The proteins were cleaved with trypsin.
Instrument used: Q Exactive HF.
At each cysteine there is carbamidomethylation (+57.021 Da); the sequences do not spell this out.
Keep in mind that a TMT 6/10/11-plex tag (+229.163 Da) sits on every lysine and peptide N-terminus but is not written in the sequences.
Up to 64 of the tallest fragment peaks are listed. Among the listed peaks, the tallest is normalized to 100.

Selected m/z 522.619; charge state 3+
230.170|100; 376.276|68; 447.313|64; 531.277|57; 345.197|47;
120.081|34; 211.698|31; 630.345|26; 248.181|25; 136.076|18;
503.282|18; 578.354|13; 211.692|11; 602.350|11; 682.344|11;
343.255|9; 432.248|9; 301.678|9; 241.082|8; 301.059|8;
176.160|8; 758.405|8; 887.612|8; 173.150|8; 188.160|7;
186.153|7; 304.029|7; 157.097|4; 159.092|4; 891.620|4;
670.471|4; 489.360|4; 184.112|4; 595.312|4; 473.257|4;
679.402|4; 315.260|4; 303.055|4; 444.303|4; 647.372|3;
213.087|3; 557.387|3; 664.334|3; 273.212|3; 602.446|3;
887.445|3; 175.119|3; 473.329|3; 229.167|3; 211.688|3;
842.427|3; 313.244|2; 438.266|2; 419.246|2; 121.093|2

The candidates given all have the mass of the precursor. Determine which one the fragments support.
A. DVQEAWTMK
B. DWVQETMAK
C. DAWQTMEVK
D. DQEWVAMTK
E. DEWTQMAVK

The peptide is DWVQETMAK (B). For the b and y ions, the match counts are 2 for A, 9 for B, 2 for C, 5 for D and 2 for E.

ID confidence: 99%
Ion assignments:
mz,ion
230.170,whole tag
376.276,y1+
447.313,y2+
531.277,b2+
345.197,b1+
630.345,b3+
503.282,a2+
578.354,y3+
602.350,a3+
758.405,b4+
159.092,imm. W
679.402,y4+
887.445,b5+